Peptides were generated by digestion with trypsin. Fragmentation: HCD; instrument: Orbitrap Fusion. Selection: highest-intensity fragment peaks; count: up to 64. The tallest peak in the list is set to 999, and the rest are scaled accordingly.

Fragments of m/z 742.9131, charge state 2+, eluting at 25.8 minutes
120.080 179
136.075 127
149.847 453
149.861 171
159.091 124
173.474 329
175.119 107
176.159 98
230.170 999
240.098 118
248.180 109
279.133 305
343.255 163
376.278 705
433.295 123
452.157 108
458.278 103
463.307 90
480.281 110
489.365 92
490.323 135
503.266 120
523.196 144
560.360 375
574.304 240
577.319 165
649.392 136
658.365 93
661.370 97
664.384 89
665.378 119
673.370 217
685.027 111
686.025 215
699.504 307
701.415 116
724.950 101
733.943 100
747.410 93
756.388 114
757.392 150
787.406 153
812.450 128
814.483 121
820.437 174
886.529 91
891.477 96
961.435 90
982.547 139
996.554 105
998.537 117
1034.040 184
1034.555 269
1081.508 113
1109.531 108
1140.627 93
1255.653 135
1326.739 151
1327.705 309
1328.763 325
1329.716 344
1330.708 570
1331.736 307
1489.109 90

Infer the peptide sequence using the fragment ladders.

The precursor at m/z 742.9131, charge 2+, has a neutral mass of 1483.812 Da.

Here is the y series, read from the C-terminus and starting from water plus a proton (19.018):
y1 376.278: +357.260 = K(+229.16)
y ion 665.378: +289.100 = a stretch that the mass alone does not identify
y ion 812.450: +147.072 = F
y ion 982.547: +170.097 = a gap, perhaps A + V, or G + L/I
y ion 1140.627: +158.080 = a gap, perhaps A + S, or G + T
Remaining mass between the last y ion and MH+: 344.19 = D with the terminal +229.16

b series from the N-terminal end, starting value H+ (1.007):
b ion 503.266: +502.259 = a gap, perhaps C(+57.02) + L/I, or S + W, after taking off the terminal +229.16
b ion 574.304: +71.038 = A
b ion 673.370: +99.066 = V
b ion 820.437: +147.067 = F
b ion 891.477: +71.040 = A
b ion 1109.531: +218.054 = a gap, perhaps A + M(+15.99), or M + S
End of the b ladder to MH+ - H2O: 357.28 = K(+229.16)

Reading, N- to C-terminus: (tmt)-D[158.080]AVFA[218.054]K(tmt) (unresolved stretches are given as masses).

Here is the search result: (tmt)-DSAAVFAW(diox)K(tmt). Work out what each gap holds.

The gap of 158.080 is SA, calculated 158.069.
The gap of 218.054 is W(diox), calculated 218.069.
Its calculated mass is 1483.808 Da, and the precursor gives 1483.812.

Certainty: fairly high, 90%
Labelled peaks: 120.080 = F immonium, 159.091 = W immonium, 230.170 = cleaved tag, 376.278 = y1+, 503.266 = b3+, 574.304 = b4+, 577.319 = y2-NH3+, 665.378 = y3+, 673.370 = b5+, 812.450 = y4+, 820.437 = b6+, 891.477 = b7+, 982.547 = y6+, 1109.531 = b8+, 1140.627 = y8+